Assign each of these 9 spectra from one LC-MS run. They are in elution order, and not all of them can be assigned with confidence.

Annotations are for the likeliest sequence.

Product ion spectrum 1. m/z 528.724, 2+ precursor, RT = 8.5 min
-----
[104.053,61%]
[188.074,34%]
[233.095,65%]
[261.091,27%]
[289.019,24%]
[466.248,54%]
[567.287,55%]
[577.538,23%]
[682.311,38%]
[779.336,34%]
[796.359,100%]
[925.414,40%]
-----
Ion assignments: y7+ at 796.359, y8+ +E at 925.414, b2+ +ME at 261.091, y7-NH3+ at 779.336, a2+ at 233.095, immonium M at 104.053
Peptide: MEGAYESNR
Confidence: good
Competing matches: -
Calculated mass: 1055.4342 Da
Organism: Eubacterium maltosivorans
Stretches of unproven order: G3-R9

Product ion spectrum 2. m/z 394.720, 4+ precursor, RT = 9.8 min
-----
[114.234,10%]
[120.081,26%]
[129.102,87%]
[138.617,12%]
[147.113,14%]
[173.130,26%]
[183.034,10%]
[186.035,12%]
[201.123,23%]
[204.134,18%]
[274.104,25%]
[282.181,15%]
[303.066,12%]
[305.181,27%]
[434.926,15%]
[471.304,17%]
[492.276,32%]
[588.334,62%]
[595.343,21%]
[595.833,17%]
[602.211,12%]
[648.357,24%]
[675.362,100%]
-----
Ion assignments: y1+ +K at 147.113, y2+ +G at 204.134, y3+ +T at 305.181, y6+ +TLE at 648.357, y11++ at 595.343, y12+++ +L at 434.926, y14+++ +GD at 492.276, b3+ +TGD at 274.104, y1-H2O+ at 129.102
Peptide: TGDLKEGKVTLETGK
Confidence: firm
Competing matches: -
Calculated mass: 1574.8516 Da
Organism: Eubacterium maltosivorans
Stretches of unproven order: G2-D3, K5-V9, T10-E12

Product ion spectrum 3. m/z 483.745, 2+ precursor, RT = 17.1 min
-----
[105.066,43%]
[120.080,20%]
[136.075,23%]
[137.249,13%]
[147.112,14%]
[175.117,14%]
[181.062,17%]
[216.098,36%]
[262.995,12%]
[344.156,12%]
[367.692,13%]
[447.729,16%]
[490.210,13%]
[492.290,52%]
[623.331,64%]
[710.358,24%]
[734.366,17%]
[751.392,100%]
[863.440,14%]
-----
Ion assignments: y1+ +R at 175.117, y4+ +GFI at 492.290, y5+ +M at 623.331, y6+ +Q at 751.392, b2+ +SQ at 216.098, b3+ +Q at 344.156, y6-NH3+ at 734.366, y6-NH3++ at 367.692, immonium F at 120.080
Peptide: SQQMGFIR
Confidence: firm
Competing matches: -
Calculated mass: 965.4753 Da
Organism: Eubacterium maltosivorans
Stretches of unproven order: S1-Q2, G5-I7

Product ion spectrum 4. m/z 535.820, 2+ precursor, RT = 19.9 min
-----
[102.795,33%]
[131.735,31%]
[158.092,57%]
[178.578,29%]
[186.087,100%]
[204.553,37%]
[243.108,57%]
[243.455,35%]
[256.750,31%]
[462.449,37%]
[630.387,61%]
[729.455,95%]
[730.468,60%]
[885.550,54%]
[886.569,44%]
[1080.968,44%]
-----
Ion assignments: y6+ at 630.387, y7+ +V at 729.455, y9+ +GV at 885.550, b2+ +NA at 186.087, b3+ +G at 243.108, a2+ at 158.092
Peptide: NAGVVSIGVVR
Confidence: good
Competing matches: -
Calculated mass: 1069.6244 Da
Organism: Eubacterium maltosivorans
Stretches of unproven order: N1-A2, S6-R11

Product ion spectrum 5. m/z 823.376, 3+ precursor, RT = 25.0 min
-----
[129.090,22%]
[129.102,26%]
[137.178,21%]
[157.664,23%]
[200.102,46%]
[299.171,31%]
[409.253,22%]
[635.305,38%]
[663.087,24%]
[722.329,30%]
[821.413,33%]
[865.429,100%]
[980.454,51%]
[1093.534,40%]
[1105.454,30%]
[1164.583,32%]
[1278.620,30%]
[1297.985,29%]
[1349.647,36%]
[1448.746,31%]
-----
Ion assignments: y6+ at 722.329, y7+ +V at 821.413, b5+ at 635.305, b9+ at 1105.454, y1-H2O+ at 129.102
Peptide: VYKEDPEEDIEDGQVSIMDEK
Confidence: tentative
Competing matches: -

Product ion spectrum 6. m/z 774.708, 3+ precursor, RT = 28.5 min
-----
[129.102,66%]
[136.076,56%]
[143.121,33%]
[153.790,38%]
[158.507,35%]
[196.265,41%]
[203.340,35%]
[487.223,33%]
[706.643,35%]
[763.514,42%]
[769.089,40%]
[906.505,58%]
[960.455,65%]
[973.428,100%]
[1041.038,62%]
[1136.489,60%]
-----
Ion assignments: y9+ at 973.428, y9++ at 487.223, y10+ +Y at 1136.489, b9+ at 960.455, y1-H2O+ at 129.102, immonium Y at 136.076
Peptide: KSEAESISQILYPSDHGFEGK
Confidence: tentative
Competing matches: -

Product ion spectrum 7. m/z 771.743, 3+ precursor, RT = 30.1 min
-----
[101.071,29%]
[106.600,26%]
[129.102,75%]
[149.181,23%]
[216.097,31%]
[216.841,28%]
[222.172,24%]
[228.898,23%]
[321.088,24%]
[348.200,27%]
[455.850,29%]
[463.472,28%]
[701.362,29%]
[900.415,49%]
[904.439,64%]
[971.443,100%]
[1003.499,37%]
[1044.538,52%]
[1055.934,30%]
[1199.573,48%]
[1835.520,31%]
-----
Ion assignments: y8+ at 904.439, y9+ +V at 1003.499, y13++ at 701.362, y19++ at 1044.538, y11-NH3+ at 1199.573
Peptide: PKMDILDVKGNVVGDVELSER
Confidence: tentative
Competing matches: -

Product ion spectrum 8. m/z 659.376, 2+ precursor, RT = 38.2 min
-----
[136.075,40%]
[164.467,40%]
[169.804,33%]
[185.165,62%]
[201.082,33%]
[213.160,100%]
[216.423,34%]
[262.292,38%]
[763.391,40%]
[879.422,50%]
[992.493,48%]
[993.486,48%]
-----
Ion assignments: y8+ at 879.422, y9+ +I at 992.493, b2+ +VL at 213.160, a2+ at 185.165
Peptide: VLIIDDFLANGK
Confidence: good
Competing matches: -
Calculated mass: 1316.7340 Da
Organism: Eubacterium maltosivorans
Stretches of unproven order: V1-L2, D5-K12

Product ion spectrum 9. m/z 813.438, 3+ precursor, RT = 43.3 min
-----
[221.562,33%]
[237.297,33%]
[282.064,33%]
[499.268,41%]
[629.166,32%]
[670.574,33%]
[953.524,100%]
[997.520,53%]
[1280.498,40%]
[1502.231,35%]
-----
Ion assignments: y9+ at 953.524, b9+ at 997.520, b9++ at 499.268
Peptide: NNTKIPLTDILMMPDAAILEPK
Confidence: tentative
Competing matches: -

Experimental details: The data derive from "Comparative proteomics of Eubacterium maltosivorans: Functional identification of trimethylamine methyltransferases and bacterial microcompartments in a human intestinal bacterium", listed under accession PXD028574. The sample was prepared from Eubacterium maltosivorans. Eubacterium maltosivorans, a human gut bacterium, was grown on different quaternary amines (carnitine, choline, betaine) and a further condition to identify proteins such as trimethylamine methyltransferases and bacterial microcompartment proteins involved in their degradation. Each condition was done in two biological replicates and analysed by shotgun proteomics. Sample conditions: material: cells; medium: basal medium with 2.5 g/L peptone and 2.5 g/L yeast extract; treatment: carnitine; dose: 20 mM; time: late exponential phase. The peptides come from proteins digested with trypsin. The instrument was Orbitrap Exploris 480, and the fragmentation method was HCD.